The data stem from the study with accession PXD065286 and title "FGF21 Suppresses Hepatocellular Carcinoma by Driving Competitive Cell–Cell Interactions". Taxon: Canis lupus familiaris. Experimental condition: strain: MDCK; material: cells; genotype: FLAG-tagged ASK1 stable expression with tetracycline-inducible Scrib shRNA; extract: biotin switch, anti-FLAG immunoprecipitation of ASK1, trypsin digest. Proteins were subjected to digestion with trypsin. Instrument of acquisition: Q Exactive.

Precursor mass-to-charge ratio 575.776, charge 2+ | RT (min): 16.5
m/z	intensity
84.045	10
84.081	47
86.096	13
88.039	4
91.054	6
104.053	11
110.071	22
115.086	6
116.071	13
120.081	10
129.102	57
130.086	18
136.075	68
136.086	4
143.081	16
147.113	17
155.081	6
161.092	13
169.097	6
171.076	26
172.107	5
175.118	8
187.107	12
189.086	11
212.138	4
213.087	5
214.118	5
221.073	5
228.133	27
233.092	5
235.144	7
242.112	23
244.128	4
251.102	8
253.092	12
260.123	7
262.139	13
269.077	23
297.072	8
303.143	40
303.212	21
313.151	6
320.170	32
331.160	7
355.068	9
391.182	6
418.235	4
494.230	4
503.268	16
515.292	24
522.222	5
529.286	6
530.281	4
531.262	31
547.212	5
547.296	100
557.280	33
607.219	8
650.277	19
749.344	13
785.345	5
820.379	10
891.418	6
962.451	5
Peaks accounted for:
147.113 → y(1) +K
262.139 → y(2) +D
391.182 → y(3) +E
522.222 → y(4) +M
650.277 → y(6) +GA
749.344 → y(7) +V
820.379 → y(8) +A
891.418 → y(9) +A
962.451 → y(10) +A
189.086 → b(2) +ST
260.123 → b(3) +A
331.160 → b(4) +A
129.102 → y(1)-H2O
130.086 → y(1)-NH3
244.128 → y(2)-H2O
171.076 → b(2)-H2O
242.112 → b(3)-H2O
313.151 → b(4)-H2O
161.092 → a(2)
214.118 → int(AAA)
228.133 → int(AVG)
84.045 → immonium E-H2O
84.081 → immonium K-NH3
88.039 → immonium D
104.053 → immonium M
Match: STAAAVGAMEDK
Estimated probability: 0.99
Mods: none | Formula: C46H79N13O19S | Theoretical neutral mass: 1149.5336 Da | Matched intensity: 37% | Backbone bonds with an ion: 9 of 11 | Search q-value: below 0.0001 | Taxon: Canis lupus | Precursor neutral mass: 1149.537 Da | Order not fixed by the main ion series: S1-T2, G7-A8